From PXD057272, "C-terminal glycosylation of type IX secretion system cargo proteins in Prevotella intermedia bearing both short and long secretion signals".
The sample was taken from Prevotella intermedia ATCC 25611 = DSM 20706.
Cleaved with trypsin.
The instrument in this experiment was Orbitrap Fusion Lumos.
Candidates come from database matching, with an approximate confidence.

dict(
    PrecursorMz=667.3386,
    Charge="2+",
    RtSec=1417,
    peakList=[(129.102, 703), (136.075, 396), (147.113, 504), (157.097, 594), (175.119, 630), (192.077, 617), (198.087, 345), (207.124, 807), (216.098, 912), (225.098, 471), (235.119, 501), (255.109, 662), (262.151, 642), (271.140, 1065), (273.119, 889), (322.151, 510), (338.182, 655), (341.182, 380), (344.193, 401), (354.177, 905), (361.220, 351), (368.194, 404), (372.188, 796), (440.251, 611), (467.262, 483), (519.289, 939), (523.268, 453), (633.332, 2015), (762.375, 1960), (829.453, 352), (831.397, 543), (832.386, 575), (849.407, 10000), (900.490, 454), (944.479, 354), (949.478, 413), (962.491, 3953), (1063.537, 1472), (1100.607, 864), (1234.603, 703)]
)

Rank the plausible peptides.
VGNTLSENGTVSR - secure, 99%

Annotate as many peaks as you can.
129.10 a2
157.10 b2
175.12 y1
198.09 internal NT-H2O
216.10 internal NT
255.11 internal GNT-H2O
262.15 y2
271.14 b3
273.12 internal GNT
344.19 y3-NH3
354.18 b4-H2O
361.22 y3
372.19 b4
467.26 b5-H2O
519.29 y5
523.27 y10-H2O^2
633.33 y6
762.38 y7
831.40 y8-H2O
832.39 y8-NH3
849.41 y8
944.48 y9-H2O
962.49 y9
1063.54 y10
1234.60 y12

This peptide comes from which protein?
Nucleotidyltransferase (CUC04_09605, A0A2G9ICY9), residues 154 to 166; the same sequence is also encoded elsewhere (other genes: 10).